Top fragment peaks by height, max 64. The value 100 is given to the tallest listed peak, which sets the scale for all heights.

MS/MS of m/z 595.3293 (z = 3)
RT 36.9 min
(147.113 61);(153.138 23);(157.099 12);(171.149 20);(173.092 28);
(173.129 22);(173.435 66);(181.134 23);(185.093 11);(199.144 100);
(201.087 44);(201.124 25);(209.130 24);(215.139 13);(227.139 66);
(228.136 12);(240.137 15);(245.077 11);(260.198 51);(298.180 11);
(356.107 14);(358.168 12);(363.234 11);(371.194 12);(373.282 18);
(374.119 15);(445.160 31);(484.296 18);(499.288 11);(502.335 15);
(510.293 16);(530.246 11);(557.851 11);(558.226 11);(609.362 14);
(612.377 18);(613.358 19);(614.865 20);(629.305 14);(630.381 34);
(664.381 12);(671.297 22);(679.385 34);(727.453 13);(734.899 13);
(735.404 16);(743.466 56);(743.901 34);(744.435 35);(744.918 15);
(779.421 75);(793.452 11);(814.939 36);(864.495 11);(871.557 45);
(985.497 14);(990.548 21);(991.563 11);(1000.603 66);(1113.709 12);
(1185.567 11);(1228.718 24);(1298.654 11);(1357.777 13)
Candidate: [Acetyl]-LAAEEDIEKIQELLK
Conf.: moderate
Precursor neutral mass: 1782.966 Da
Peaks accounted for: a2+ (199.144), y13++ (779.421), y8+ (1000.603), b2+ (227.139), y1+ (147.113), y6+ (743.466), y2+ (260.198), y7+ (871.557), int AE (201.087), y14++ (814.939), y12++ (743.901), y11++ (679.385), y5+ (630.381), int AEED (445.160), int AE-CO (173.092), y10+ (1228.718), b2-H2O+ (209.130), b6+ (671.297), y10++ (614.865), y5-NH3+ (613.358), y3+ (373.282), y5-H2O+ (612.377), y12-NH3++ (735.404), int EED (374.119), int EED-H2O (356.107), y12-H2O++ (734.899), y11+ (1357.777), int IQE (371.194), y9+ (1113.709), int EKIQ (499.288), int ED (245.077), b3+ (298.180), y6-H2O++ (363.234)

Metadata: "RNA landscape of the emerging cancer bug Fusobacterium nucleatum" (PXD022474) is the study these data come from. This sample is of Fusobacterium nucleatum subsp. nucleatum ATCC 23726 origin. The protein sample was treated with trypsin for digestion. Instrument: Orbitrap Fusion (fragmentation by HCD).